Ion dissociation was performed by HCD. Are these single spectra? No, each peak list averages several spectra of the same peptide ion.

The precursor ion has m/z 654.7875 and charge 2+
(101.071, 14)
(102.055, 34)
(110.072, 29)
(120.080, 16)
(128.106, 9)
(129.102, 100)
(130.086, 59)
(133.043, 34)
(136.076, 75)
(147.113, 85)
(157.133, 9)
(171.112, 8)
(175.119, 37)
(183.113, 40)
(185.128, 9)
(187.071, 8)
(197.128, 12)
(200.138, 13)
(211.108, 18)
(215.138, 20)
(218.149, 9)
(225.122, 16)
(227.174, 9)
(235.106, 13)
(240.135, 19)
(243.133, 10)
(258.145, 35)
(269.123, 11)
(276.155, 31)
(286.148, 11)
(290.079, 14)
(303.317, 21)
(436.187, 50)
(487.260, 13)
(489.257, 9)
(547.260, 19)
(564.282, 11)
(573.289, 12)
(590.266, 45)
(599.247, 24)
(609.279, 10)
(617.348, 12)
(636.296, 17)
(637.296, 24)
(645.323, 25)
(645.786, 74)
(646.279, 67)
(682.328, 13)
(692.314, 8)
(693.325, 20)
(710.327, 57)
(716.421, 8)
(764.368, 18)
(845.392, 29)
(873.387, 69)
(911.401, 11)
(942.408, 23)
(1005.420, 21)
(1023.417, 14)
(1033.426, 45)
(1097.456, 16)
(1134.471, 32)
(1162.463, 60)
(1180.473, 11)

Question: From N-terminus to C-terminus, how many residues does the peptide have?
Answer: Peptide length = 9 residues.

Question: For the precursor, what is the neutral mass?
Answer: With 1.00728 as the proton mass, (m/z − 1.00728) × 2 = 1307.560 Da.

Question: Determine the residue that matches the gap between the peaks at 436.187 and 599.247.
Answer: A gap of 163.060 fits tyrosine (Y), residue mass 163.063.

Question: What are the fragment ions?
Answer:
  147.113 y1 +K
  276.155 y2 +E
  436.187 y3 +C(+57.02)
  599.247 y4 +Y
  1023.417 y7 +FNY
  590.266 y8(2+) +R
  286.148 b2 +ER
  547.260 b4 +FN
  710.327 b5 +Y
  873.387 b6 +Y
  1033.426 b7 +C(+57.02)
  1162.463 b8 +E
  129.102 y1-H2O
  130.086 y1-NH3
  258.145 y2-H2O
  1005.420 y7-H2O
  269.123 b2-NH3
  692.314 b5-H2O
  102.055 a1
  682.328 a5
  845.392 a6
  1134.471 a8
  645.786 prec-H2O(2+)
  646.279 prec-NH3(2+)
  290.079 internal-C(+57.02)E
  120.080 immonium F
  133.043 immonium C(cam)
  136.076 immonium Y

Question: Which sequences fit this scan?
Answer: ERFNYYC(+57.02)EK
Estimated probability: 99%